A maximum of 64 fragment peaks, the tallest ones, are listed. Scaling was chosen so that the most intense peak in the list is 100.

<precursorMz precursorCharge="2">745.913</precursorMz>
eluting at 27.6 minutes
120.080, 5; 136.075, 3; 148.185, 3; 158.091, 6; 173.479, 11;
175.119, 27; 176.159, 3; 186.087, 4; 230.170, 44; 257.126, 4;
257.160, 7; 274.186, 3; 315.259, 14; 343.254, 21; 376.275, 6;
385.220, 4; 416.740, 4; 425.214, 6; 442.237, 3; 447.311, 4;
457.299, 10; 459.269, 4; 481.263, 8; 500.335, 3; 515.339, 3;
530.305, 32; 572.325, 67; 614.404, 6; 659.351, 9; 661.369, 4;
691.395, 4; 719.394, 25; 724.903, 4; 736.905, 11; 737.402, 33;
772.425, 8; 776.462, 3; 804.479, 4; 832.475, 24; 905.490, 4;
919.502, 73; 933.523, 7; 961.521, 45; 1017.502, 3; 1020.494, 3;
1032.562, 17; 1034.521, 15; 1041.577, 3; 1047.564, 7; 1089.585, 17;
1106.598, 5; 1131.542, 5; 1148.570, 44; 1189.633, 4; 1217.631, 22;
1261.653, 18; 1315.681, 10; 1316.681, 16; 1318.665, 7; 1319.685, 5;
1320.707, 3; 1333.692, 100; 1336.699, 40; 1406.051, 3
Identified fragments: y1 +R (175.119); y2 +V (274.186); y4 +GQ (459.269); y5 +A (530.305); y6 +E (659.351); y7 +L (772.425); y8 +F (919.502); y9 +D (1034.521); y10 +N (1148.570); b1 +(+229.16)-L (343.254); b2 +N (457.299); b3 +D (572.325); b4 +F (719.394); b5 +L (832.475); b6 +E (961.521); b7 +A (1032.562); b8 +G (1089.585); b9 +Q (1217.631); y1-NH3 (158.091); y2-NH3 (257.160); y3-NH3 (385.220); y4-NH3 (442.237); y9-NH3 (1017.502); y10-NH3 (1131.542); a1 (315.259); a4 (691.395); a5 (804.479); a6 (933.523); prec-H2O 2+ (736.905); prec-NH3 2+ (737.402); int(GQ) (186.087); int(AGQ) (257.126); imm F (120.080); intact tag (230.170)
Sequence: (+229.16)-LNDFLEAGQVR
Chance of being right: 99%
Precursor neutral mass: 1489.811 Da

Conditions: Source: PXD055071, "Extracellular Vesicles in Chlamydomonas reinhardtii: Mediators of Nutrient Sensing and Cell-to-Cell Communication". The sample analysed here came from Chlamydomonas reinhardtii. Recorded for this sample: material: extracellular vesicles from culture medium. Enzyme used for proteolysis: trypsin. Fragmentation was carried out by HCD, with Orbitrap Fusion as the instrument.